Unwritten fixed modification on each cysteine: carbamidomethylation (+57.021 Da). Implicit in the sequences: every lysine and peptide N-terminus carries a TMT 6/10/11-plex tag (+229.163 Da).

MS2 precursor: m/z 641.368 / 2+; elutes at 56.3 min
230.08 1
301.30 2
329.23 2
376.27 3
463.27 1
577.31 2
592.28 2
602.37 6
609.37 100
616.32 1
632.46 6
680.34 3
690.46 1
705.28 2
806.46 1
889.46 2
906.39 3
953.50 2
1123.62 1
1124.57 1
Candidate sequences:
#1 VM[Oxidation]GFPEK, good
Elemental formula: C53[13C]8H98N10[15N]2O15S; Explained intensity: 16%; Bonds covered: 3 of 6; Source protein: Intermembrane lipid transfer protein VPS13C (VPS13C, Q709C8); Location: 2444-2450; Protein's organism: Homo sapiens; Precursor neutral mass: 1280.721 Da; Residues the ladder does not order: M2-F4, P5-E6
Fragment annotation:
| m/z | ion |
|---|---|
| 376.27 | y1 +K |
| 602.37 | y3 +PE |
| 329.23 | b1 +V |
| 680.34 | b4 +M[Oxidation]GF |
| 906.39 | b6 +PE |
| 632.46 | p-H2O^2 |

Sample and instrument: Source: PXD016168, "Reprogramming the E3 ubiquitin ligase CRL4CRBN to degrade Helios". organism=Homo sapiens. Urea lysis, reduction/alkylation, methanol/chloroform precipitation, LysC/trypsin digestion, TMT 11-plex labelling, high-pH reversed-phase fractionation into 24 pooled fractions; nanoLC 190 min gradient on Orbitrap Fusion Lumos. Protease: trypsin. Mass spectrometer Orbitrap Fusion Lumos, fragmentation CID. The fragment scans are low resolution (about ±0.5 m/z).